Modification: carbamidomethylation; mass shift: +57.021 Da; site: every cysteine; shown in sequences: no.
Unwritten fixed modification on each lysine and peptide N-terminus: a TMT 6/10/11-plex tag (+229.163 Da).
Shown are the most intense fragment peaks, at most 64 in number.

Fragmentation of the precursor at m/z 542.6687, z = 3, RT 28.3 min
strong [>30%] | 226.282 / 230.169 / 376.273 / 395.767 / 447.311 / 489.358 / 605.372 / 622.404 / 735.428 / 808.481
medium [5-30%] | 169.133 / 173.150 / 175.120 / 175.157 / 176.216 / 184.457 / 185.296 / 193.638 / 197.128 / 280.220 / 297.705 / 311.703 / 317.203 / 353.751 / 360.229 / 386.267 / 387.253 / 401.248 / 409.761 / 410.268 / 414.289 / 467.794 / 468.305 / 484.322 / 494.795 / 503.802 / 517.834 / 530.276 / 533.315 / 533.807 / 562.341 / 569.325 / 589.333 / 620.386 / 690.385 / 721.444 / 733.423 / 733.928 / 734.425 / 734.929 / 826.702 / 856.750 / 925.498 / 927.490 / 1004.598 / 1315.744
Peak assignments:
y1	376.273
y2	489.358
y4	721.444
y5	808.481
y7	1004.598
b1	386.267
b1 2+	193.638
b3	622.404
b3 2+	311.703
b4 2+	360.229
b5 2+	409.761
b7 2+	503.802
b8 2+	569.325
b2-NH3	468.305
b3-NH3	605.372
b5-NH3 2+	401.248
b7-H2O 2+	494.795
cleaved tag	230.169
Putative peptide: RVHPVSTMIK
Match confidence: 99%
Not ruled out: none
Bond coverage: 8 of 9
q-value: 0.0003
Organism: Homo sapiens

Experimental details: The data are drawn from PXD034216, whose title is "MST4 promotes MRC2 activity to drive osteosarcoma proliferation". Taxon: Homo sapiens. Recorded for this sample: strain: SaOS-2; material: osteosarcoma cells; tmt mix: MST4 overexpression and empty vector control, three replicates each. Proteins were cut into peptides with trypsin. The instrument in this experiment was Orbitrap Fusion; ions were fragmented by HCD.